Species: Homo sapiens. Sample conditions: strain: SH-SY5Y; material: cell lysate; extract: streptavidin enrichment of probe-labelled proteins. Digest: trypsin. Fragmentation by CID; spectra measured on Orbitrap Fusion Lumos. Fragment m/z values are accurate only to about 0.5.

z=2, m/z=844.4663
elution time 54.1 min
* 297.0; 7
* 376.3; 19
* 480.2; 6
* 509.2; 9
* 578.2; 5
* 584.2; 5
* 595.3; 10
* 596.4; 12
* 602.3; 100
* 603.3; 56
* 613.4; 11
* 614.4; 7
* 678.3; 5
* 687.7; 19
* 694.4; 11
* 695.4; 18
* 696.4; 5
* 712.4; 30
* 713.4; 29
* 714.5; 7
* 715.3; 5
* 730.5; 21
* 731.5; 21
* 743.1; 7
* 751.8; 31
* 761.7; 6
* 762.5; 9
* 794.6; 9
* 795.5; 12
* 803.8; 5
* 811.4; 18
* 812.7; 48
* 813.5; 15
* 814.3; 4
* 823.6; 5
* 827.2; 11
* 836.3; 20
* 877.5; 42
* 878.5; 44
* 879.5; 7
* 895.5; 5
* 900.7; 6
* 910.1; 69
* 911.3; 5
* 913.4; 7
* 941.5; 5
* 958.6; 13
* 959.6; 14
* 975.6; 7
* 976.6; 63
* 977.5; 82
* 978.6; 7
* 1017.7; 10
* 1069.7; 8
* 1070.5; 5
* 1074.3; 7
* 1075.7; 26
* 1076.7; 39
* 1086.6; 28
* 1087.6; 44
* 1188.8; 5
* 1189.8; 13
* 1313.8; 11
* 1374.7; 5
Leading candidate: VSQGQLVVM[+15.9949]QPEK[+229.1629] (99%)
Formula: C70[13C]4H127N18[15N]O23S | Intensity explained: 44% | Bonds covered: 9 of 12 | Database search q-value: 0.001 | Protein: Protein disulfide-isomerase A4 (PDIA4, P13667) | Protein positions: 350-362 | Measured neutral mass: 1686.918 Da | Residues the ladder does not order: V1-S2, G4-Q5, P11-E12
Fragment annotation: y1 = 376.3, y3 = 602.3, y4 = 730.5, y5 = 877.5, y6 = 976.6, y7 = 1075.7, y8 = 1188.8, y10++ = 687.7, y11++ = 751.8, b6 = 613.4, b7 = 712.4, b8 = 811.4, b10 = 1086.6, y6-NH3 = 959.6, b6-NH3 = 596.4, b7-H2O = 694.4, b7-NH3 = 695.4, b9-NH3 = 941.5, b6-H2O or y8++ = 595.3, b9 or y6-H2O = 958.6, precursor-NH3++ = 836.3, b7-NH3 iso1 = 696.4